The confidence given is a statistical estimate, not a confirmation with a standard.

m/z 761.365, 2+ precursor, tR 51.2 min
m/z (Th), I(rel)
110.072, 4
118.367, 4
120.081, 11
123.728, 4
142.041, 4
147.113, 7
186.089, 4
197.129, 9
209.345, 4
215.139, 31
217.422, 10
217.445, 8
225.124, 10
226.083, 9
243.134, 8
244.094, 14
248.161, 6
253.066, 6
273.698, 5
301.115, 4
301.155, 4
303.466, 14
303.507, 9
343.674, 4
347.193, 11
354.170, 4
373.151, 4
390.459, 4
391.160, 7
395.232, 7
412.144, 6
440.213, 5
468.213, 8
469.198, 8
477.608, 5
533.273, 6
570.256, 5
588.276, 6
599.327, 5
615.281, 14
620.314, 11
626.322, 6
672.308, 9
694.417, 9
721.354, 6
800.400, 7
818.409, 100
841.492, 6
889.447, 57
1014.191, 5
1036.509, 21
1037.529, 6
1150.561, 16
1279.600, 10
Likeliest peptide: ELENFAPTSWAEK
Assignment confidence: confident, 99%
PTMs: none
Chemical formula: C69H100N16O23
Cleavages seen: 10 of 12
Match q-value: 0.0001
Order not fixed by the main ion series: E1-L2, A11-E12
Ion assignments: 818.409 y7, 889.447 y8, 215.139 a2, 1036.509 y9, 1150.561 y10, 615.281 b5-18, 244.094 internal EN, 347.193 y3, 620.314 y5, 120.081 imm(F), 1279.600 y11, 225.124 b2-18, 226.083 internal EN-18, 469.198 b4-17, 243.134 b2, 468.213 b4-18, 147.113 y1, 800.400 y7-18, 391.160 internal ENF, 533.273 y4, 721.354 y6, 373.151 internal ENF-18, 354.170 b3-18

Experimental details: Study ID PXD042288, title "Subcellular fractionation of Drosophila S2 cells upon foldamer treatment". The analysed material came from Drosophila melanogaster. Sample conditions: material: cultured cells; medium: Schneider's Drosophila medium; time: 48 h. Peptides were produced with trypsin as the protease. The mass spectrometer used was Q Exactive HF, with HCD as the fragmentation method.